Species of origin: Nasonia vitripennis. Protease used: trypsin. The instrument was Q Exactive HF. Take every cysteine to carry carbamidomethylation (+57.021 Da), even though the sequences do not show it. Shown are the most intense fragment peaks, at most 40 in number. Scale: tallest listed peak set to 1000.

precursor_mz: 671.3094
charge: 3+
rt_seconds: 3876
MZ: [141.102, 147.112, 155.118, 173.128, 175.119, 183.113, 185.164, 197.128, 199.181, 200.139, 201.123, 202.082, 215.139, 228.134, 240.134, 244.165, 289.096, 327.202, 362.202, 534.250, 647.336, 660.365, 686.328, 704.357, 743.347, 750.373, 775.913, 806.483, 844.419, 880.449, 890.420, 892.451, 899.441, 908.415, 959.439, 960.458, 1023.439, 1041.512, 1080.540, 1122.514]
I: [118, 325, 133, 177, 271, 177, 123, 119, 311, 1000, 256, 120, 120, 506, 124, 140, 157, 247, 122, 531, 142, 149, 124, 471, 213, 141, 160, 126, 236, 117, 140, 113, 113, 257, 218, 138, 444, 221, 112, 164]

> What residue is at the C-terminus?
Lysine, written K.

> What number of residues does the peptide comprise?
20 residues.

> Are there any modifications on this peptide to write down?
Yes: oxidation on M13.

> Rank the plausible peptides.
NIVACGAGFVDGM[+15.9949]GLGDNTK (firm)

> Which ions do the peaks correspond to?
y1 +K 147.112
y3 +NT 362.202
y5 +GD 534.250
y6 +L 647.336
y7 +G 704.357
y9 +GM[+15.9949] 908.415
y10 +D 1023.439
y11 +V 1122.514
b2 +NI 228.134
b3 +V 327.202
b7 686.328
b8 +G 743.347
b9 +F 890.420
y9-CH4SO 844.419
y10-CH4SO 959.439
a2 200.139
internal ACG 289.096